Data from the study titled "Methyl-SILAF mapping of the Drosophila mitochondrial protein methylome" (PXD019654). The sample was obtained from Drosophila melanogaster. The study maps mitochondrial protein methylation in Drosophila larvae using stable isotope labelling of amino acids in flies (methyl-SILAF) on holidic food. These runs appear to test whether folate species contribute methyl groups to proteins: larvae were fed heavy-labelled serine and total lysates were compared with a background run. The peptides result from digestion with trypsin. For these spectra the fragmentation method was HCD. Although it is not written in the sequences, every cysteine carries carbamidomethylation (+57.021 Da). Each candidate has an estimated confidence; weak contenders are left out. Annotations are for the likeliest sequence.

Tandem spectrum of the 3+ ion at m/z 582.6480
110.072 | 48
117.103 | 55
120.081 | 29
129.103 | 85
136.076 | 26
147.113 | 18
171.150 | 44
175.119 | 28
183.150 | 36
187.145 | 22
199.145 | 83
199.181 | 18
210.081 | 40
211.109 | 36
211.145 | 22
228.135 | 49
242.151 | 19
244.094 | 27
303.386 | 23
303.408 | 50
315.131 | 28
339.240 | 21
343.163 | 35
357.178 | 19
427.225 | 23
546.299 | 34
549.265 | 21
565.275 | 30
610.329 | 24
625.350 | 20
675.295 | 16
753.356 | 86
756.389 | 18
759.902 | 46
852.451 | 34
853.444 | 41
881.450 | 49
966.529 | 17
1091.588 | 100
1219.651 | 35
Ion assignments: 175.119 (y1 +R); 549.265 (y5); 753.356 (y7 +GF); 881.450 (y8 +K); 1091.588 (y10 +PI); 546.299 (y10 2+); 1219.651 (y12 +GA); 610.329 (y12 2+); 759.902 (y15 2+ +DAI); 228.135 (b2 +VQ); 343.163 (b3 +D); 211.109 (b2-NH3); 242.151 (internal AIG); 315.131 (internal QDA); 339.240 (internal PIK); 357.178 (internal DAIG); 120.081 (imm. F)
Proposed sequence: VQDAIGAPIKGFGETSR (confidence 0.99)
Modifications: none; Chemical formula: C76H124N22O25; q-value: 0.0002; Protein: Mitochondrial import inner membrane translocase subunit Tim21 (Dmel\CG7382, Q9VMR0); Position in protein: 123-139; Taxon: Drosophila melanogaster